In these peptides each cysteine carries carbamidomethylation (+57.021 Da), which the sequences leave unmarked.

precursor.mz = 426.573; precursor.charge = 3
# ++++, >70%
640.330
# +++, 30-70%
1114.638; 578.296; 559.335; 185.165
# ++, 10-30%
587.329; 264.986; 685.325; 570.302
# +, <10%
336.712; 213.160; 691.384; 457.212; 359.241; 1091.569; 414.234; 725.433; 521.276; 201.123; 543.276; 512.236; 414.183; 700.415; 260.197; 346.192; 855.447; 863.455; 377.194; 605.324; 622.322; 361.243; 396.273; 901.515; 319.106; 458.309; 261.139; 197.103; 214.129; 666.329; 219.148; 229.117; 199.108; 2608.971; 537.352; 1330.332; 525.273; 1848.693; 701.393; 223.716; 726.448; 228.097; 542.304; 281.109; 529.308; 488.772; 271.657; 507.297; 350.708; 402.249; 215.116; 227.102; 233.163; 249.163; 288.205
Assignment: YGRPLLGCTIK
Chance of being right: 99%
Runners-up: none
Modifications: only the fixed ones; Intensity explained: 46%; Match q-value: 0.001; Neutral mass: 1276.697 Da; Order taken from the database: P4-L5, I10-K11
Explained peaks: 260.20 [y_2] | 361.24 [y_3] | 521.28 [y_4] | 261.14 [y_4²⁺] | 578.30 [y_5] | 691.38 [y_6] | 346.19 [y_6²⁺] | 901.52 [y_8] | 529.31 [y_9²⁺] | 1114.64 [y_10] | 377.19 [b_3] | 587.33 [b_5] | 700.42 [b_6] | 350.71 [b_6²⁺] | 457.21 [b_4-NH3] | 229.12 [b_4-NH3²⁺] | 570.30 [b_5-NH3] | 559.34 [a_5] | 319.11 [internal GCT]

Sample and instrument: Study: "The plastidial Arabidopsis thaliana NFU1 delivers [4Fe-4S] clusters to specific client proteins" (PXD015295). Species of origin: Arabidopsis thaliana. Proteins were cut into peptides with trypsin. Note that the instrument was Q Exactive. Processing: isotope clusters collapsed and converted to charge 1; other peaks left as measured.